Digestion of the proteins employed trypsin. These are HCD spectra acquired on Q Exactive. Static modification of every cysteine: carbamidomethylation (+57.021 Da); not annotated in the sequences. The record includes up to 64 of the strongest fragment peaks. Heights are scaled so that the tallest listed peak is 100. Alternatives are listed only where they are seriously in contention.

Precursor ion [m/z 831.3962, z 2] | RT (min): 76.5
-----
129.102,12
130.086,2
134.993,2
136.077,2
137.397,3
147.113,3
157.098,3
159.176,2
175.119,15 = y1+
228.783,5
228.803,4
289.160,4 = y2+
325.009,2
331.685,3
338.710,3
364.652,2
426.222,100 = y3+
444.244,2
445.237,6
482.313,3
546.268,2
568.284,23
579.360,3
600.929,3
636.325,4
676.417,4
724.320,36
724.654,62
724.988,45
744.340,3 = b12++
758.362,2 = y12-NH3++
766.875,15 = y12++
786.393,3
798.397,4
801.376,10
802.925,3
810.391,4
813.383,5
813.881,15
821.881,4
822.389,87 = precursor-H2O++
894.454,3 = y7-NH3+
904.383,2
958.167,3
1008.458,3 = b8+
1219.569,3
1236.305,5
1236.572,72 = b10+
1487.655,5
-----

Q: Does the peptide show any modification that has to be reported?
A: No, none.

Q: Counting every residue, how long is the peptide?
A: Number of residues: 13.

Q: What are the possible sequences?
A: ENFSCLTRLDHNR, 99%

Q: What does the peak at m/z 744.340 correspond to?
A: You are looking at b12++ at m/z 744.340, which corresponds to the first 12 residues (ENFSCLTRLDHN), charge 2+.

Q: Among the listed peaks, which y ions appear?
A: y1, y2, y3 and y12.

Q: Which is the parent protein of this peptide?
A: Malate dehydrogenase, cytoplasmic (Mdh1, P14152), residues 150 to 162.

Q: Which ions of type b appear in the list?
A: b8, b10 and b12.